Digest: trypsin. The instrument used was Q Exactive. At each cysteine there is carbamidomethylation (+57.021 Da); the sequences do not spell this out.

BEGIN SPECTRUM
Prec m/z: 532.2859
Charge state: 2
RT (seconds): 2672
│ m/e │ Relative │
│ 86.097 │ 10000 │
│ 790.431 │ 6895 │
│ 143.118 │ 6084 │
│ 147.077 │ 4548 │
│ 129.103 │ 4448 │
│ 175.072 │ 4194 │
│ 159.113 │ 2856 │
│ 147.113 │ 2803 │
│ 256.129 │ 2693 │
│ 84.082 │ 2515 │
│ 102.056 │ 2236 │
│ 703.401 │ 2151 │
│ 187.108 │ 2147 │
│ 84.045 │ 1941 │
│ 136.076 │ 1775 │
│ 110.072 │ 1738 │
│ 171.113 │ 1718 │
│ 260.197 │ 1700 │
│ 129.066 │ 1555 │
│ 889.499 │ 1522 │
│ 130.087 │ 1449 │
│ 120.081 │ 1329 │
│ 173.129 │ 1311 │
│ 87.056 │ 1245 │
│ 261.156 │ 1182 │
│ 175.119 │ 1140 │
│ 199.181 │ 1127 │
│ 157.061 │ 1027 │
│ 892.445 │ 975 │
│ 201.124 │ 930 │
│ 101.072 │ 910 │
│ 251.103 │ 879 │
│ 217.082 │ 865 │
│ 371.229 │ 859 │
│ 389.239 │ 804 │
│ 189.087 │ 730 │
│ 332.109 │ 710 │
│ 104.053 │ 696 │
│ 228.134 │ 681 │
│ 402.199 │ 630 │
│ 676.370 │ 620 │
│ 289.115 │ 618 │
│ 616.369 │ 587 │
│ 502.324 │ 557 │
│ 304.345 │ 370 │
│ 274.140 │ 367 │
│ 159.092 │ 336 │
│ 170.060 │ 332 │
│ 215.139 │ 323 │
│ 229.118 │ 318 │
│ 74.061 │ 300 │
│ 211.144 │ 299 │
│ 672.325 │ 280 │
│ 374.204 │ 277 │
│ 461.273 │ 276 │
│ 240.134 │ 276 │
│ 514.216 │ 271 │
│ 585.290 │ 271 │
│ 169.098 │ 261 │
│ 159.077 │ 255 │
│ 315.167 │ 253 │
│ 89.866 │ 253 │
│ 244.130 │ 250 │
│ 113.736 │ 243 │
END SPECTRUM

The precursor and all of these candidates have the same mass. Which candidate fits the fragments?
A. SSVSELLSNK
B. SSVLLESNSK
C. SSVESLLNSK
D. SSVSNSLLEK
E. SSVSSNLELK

Answer: E
Matched b and y ions: 8 for A, 5 for B, 6 for C, 8 for D and 10 for E.

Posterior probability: 0.99
Matched peaks:
| m/z | ion |
|---|---|
| 84.045 | imm. E-H2O |
| 84.082 | imm. K-NH3 |
| 86.097 | imm. L/I |
| 87.056 | imm. N |
| 102.056 | imm. E |
| 129.103 | y1-H2O |
| 130.087 | y1-NH3 |
| 147.077 | a2 |
| 147.113 | y1 |
| 157.061 | b2-H2O |
| 159.113 | SV-CO internal |
| 169.098 | SV-H2O internal |
| 175.072 | b2 |
| 187.108 | SV internal |
| 228.134 | NL internal |
| 256.129 | b3-H2O |
| 260.197 | y2 |
| 274.140 | b3 |
| 289.115 | SSN internal |
| 315.167 | SNL internal |
| 371.229 | y3-H2O |
| 389.239 | y3 |
| 402.199 | SSNL internal |
| 502.324 | y4 |
| 616.369 | y5 |
| 703.401 | y6 |
| 790.431 | y7 |
| 889.499 | y8 |